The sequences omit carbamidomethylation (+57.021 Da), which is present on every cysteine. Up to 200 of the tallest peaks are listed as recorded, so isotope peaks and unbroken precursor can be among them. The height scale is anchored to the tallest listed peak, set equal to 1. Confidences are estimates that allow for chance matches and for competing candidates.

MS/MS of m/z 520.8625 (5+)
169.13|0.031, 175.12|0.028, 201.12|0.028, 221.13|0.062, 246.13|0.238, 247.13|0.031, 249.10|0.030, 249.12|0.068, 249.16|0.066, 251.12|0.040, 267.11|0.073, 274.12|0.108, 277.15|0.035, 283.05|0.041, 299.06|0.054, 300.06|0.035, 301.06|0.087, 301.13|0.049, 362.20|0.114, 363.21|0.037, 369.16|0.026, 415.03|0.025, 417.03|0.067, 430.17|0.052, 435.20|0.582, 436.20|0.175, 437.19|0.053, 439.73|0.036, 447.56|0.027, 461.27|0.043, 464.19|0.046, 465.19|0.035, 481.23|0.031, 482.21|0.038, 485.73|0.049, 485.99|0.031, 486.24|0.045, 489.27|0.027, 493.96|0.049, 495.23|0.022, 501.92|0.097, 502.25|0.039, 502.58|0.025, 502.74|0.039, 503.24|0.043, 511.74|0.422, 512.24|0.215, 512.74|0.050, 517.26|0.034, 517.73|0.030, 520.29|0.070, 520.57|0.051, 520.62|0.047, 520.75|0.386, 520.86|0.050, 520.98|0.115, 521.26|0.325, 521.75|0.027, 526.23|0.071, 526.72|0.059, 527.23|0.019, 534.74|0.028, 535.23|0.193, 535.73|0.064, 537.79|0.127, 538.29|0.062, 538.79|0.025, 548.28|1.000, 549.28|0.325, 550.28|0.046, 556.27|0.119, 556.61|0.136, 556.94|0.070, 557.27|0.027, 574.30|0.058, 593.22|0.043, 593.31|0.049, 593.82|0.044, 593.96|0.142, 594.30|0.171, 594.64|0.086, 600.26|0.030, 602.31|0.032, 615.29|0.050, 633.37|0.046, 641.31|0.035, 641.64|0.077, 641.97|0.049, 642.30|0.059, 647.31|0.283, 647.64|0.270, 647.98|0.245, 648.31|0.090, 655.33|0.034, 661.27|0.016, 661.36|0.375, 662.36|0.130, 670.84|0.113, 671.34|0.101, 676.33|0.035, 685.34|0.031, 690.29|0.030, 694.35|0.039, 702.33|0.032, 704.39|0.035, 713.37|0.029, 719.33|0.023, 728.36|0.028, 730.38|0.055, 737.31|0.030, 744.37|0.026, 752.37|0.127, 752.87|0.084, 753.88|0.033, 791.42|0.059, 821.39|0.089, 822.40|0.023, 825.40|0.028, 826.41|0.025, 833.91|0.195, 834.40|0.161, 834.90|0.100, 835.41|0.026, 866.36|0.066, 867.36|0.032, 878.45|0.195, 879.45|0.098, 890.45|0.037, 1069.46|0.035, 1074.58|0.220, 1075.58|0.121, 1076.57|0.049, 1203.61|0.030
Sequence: RYDLLCLYYHEPVSSDKVSQK
How sure: almost certain
Chemical formula: C116H178N30O36S; Backbone bonds with an ion: 15 of 20; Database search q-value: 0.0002; From protein: Calsequestrin-2 (Casq2, O09161); Taxon: Mus musculus; Measured neutral mass: 2599.276 Da
Labelled peaks: 246.13 = int. LC-CO; 247.13 = int. LC-CO isotope; 249.10 = int. HE-H2O; 249.16 = int. LY-CO; 267.11 = int. HE; 274.12 = int. LC; 277.15 = int. LY; 301.13 = int. YH; 362.20 = y3; 363.21 = y3 isotope; 430.17 = int. YHE; 435.20 = b3; 436.20 = b3 isotope; 437.19 = int. CLY; 439.73 = y8 2+; 447.56 = y12 3+; 461.27 = y4; 464.19 = int. YYH; 489.27 = y9 2+; 501.92 = y13 3+; 502.25 = y13 3+ isotope; 502.58 = y13 3+ 2nd isotope; 517.26 = p-H2O 5+; 520.29 = a4; 520.86 = p 5+; 527.23 = int. YHEP; 537.79 = y10 2+; 548.28 = b4; 549.28 = b4 isotope; 550.28 = b4 2nd isotope; 556.27 = y14 3+; 556.61 = y14 3+ isotope; 556.94 = y14 3+ 2nd isotope; 557.27 = y14 3+ 3rd isotope; 593.31 = y11-H2O 2+; 593.96 = y15 3+; 594.30 = y15 3+ isotope; 594.64 = y15 3+ 2nd isotope; 602.31 = y11 2+; 633.37 = a5; 647.31 = y16 3+; 647.64 = y16 3+ isotope; 647.98 = y16 3+ 2nd isotope; 661.36 = b5; 662.36 = b5 isotope; 670.84 = y12 2+; 671.34 = y12 2+ isotope; 704.39 = y6; 752.37 = y13 2+; 752.87 = y13 2+ isotope; 791.42 = y7; 821.39 = b6; 822.40 = b6 isotope; 825.40 = y14-NH3 2+; 833.91 = y14 2+; 834.40 = y14 2+ isotope; 834.90 = y14 2+ 2nd isotope; 835.41 = y14 2+ 3rd isotope; 878.45 = y8; 879.45 = y8 isotope; 890.45 = y15 2+; 1074.58 = y10; 1075.58 = y10 isotope; 1203.61 = y11

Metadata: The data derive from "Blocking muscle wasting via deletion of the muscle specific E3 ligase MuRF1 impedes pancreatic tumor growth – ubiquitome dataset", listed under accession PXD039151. Organism of origin: Mus musculus. Proteolysis was carried out with trypsin. MS instrument: Orbitrap Fusion Lumos | fragmentation: HCD.